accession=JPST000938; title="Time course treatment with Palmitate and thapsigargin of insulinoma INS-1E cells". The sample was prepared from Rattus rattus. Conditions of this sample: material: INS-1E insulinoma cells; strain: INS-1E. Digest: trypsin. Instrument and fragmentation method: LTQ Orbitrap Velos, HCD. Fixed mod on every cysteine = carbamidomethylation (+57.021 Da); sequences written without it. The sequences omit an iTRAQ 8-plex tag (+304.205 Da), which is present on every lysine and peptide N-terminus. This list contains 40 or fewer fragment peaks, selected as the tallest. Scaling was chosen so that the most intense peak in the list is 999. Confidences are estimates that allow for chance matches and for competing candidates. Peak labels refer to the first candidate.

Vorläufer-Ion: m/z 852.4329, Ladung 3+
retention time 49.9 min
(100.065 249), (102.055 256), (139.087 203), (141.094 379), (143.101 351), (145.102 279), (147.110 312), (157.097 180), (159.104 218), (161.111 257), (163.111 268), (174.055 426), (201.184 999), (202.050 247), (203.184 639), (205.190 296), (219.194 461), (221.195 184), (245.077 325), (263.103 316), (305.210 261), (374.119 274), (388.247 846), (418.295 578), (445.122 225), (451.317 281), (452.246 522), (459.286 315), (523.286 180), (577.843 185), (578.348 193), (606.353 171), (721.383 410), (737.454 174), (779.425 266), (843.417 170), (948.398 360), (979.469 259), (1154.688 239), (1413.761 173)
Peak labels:
451.317  y1
1154.688  y7
577.843  y7^2+
1413.761  y10
452.246  b1
523.286  b2
737.454  y3-NH3
459.286  b2-CH4SO
606.353  b3-CH4SO
721.383  b4-CH4SO
979.469  b6-CH4SO
102.055  imm(E)
305.210  tag ion
578.348  y7^2+ iso1
ID: M(ox)AFDEEVGSDSAELFRK (very likely)
Modified residues: oxidation on M1; Molecular formula: C97[13C]14H175N27[15N]2O37S; Calculated mass: 2554.2835 Da; Cleavages seen: 5 of 16; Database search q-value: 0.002; Order not shown by the fragments: F3-V7, G8-D10, S11-R16